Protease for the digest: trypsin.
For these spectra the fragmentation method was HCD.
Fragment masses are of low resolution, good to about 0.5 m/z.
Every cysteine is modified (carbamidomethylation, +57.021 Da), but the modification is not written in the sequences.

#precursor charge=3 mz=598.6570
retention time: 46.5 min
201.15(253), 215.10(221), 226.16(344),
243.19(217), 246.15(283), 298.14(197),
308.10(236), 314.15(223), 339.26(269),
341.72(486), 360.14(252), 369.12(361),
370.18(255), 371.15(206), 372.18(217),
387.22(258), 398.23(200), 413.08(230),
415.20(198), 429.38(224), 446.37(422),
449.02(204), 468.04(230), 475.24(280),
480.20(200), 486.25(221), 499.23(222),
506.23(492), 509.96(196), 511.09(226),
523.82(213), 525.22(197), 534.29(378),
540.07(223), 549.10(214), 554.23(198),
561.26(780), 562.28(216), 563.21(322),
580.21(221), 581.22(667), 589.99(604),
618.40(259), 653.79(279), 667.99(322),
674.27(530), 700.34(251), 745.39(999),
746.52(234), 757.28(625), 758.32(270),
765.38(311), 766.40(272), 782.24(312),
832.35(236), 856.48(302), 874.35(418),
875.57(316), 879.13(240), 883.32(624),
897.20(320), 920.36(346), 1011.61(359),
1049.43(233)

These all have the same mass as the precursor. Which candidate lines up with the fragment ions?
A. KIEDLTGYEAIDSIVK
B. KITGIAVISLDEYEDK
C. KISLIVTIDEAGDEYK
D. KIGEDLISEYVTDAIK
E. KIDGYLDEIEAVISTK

A. Ion types: b and y; matched: 14 for A, 4 for B, 2 for C, 3 for D and 4 for E.

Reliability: 0.99
Interpreted peaks: 246.15 (y2); 446.37 (y4); 486.25 (b4); 525.22 (b9²⁺); 561.26 (y5); 562.28 (y5 iso1); 581.22 (b5-H2O); 674.27 (y6); 700.34 (b6); 745.39 (y7); 746.52 (y7 iso1); 757.28 (b7); 758.32 (b7 iso1); 874.35 (y8); 920.36 (b8); 1049.43 (b9)